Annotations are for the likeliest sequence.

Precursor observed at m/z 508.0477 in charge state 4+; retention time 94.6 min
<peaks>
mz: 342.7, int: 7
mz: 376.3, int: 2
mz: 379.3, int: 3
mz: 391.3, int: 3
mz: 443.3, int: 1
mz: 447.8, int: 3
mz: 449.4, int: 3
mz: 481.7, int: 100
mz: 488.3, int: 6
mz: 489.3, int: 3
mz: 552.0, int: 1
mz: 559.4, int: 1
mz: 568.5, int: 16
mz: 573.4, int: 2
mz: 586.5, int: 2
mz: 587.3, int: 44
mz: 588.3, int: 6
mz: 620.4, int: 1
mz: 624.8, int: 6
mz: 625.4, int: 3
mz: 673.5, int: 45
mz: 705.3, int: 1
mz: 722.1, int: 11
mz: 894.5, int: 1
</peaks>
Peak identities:
- y1 +K(+229.16), 376.3
- y3 +ML, 620.4
- y8^2, 624.8
- y9^2 +P, 673.5
- y9^3, 449.4
- y10^2 +P, 722.1
- y10^3, 481.7
- b2 +(+229.16)-EE, 488.3
- b3 +V, 587.3
- b4^2 +P, 342.7
- b5^2 +P, 391.3
- y7^2 or b8^2, 568.5
- b3 isotope, 588.3
ID: (+229.16)-EEVPPILQHHMLK(+229.16)
Match confidence: 0.99
Lower-ranked matches: none
Modifications: a TMT 6/10/11-plex tag on the N-terminus and a TMT 6/10/11-plex tag on K13
Calculated monoisotopic mass: 2028.1596 Da
Cleavages seen: 6 of 12
Source protein: Nucleolar pre-ribosomal-associated protein 1 (URB1, O60287)
Location: 595-607
Organism: Homo sapiens
Observed mass: 2028.162 Da
Order not fixed by the main ion series: E1-E2, I6-H10, M11-L12

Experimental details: Sample: Homo sapiens. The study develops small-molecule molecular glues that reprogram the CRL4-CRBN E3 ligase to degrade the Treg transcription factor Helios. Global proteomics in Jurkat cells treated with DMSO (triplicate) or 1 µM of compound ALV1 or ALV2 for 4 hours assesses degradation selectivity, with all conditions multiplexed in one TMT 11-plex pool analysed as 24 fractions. Sample conditions: run type: fraction series; strain: Jurkat; material: cells; health: T-cell acute lymphoblastic leukemia cell line; time: 4 hours; tmt channels: vehicle (DMSO) x3, ALV1 1 µM, ALV2 1 µM; fraction: 5. Digestion of the proteins employed trypsin. Note that the data were acquired on Orbitrap Fusion Lumos with CID fragmentation. The fragment scans are low resolution (about ±0.5 m/z).